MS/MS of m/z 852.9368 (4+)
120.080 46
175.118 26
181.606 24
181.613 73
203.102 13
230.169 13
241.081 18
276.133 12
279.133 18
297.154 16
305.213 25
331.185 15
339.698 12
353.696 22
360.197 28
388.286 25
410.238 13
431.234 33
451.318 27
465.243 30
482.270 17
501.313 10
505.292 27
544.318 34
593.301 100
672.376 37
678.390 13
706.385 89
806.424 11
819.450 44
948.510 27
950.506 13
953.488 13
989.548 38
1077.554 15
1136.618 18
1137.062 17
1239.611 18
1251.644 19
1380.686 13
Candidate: [TMTpro]-C[Carbamidomethyl]QILEEQDFK[TMTpro]EEDFGLFQLAGQR (firm, 99%)
Modified residues: a TMTpro tag on the N-terminus, carbamidomethylation on C1 and a TMTpro tag on K10; Theoretical neutral mass: 3407.7317 Da; Precursor mass error: -4.0 ppm; Intensity explained: 65%; Cleavages seen: 16 of 22; Measured neutral mass: 3407.718 Da
Interpreted peaks: 175.12: y1, 360.20: y3, 431.23: y4, 544.32: y5, 672.38: y6, 819.45: y7, 989.55: y9, 1136.62: y10, 1251.64: y11, 1380.69: y12, 465.24: b1, 593.30: b2, 706.39: b3, 948.51: b5, 1077.55: b6, 950.51: b10(2+), 1137.06: b13(2+), 678.39: a3, 276.13: int. FQ, 806.42: int. K[TMTpro]EED, 120.08: immonium F, 305.21: tag ion

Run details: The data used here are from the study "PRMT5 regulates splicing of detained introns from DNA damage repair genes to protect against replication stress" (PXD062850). Sample source (organism): Homo sapiens. The protease used was trypsin. Fragmentation by HCD; spectra measured on Orbitrap Eclipse.